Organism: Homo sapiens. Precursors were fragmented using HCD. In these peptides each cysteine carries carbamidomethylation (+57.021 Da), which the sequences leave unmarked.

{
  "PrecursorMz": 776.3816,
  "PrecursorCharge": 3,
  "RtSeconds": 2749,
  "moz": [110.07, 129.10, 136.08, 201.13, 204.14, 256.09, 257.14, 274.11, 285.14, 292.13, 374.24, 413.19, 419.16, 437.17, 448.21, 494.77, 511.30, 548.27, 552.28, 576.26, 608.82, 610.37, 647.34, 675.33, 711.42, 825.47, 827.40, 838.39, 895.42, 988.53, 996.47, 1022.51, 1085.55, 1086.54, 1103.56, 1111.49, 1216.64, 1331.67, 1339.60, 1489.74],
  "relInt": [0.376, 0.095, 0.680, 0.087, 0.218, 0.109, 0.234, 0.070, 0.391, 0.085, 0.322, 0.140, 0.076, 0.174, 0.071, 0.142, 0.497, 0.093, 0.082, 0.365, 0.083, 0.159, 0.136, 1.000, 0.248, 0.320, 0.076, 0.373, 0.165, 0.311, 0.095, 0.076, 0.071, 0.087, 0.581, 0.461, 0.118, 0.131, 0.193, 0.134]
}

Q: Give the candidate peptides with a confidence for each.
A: HFGAYVYGTDIDYNTVHGLGK (very high)

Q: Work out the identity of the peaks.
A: 204.14 [y2+], 374.24 [y4+], 511.30 [y5+], 610.37 [y6+], 711.42 [y7+], 825.47 [y8+], 988.53 [y9+], 494.77 [y9++], 1103.56 [y10+], 552.28 [y10++], 1216.64 [y11+], 608.82 [y11++], 1331.67 [y12+], 1489.74 [y14+], 285.14 [b2+], 413.19 [b4+], 576.26 [b5+], 675.33 [b6+], 838.39 [b7+], 895.42 [b8+], 448.21 [b8++], 996.47 [b9+], 1111.49 [b10+], 1339.60 [b12+], 129.10 [y1-H2O+], 1085.55 [y10-H2O+], 1086.54 [y10-NH3+], 257.14 [a2+], 548.27 [a5+], 201.13 [int(TV)], 256.09 [int(GTD-H2O)], 274.11 [int(GTD)], 292.13 [int(GAY)], 437.17 [int(YGTD)], 110.07 [Imm-H], 136.08 [Imm-Y]

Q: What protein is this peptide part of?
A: tRNA (guanine(10)-N(2))-methyltransferase TRMT11 (TRMT11, Q7Z4G4), residues 235 to 255.

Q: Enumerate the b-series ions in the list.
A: b2, b4, b5, b6, b7, b8, b9, b10 and b12.

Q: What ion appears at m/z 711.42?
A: The peak at m/z 711.42 is the ion y7+, which here means the last 7 residues (TVHGLGK), charge 1+.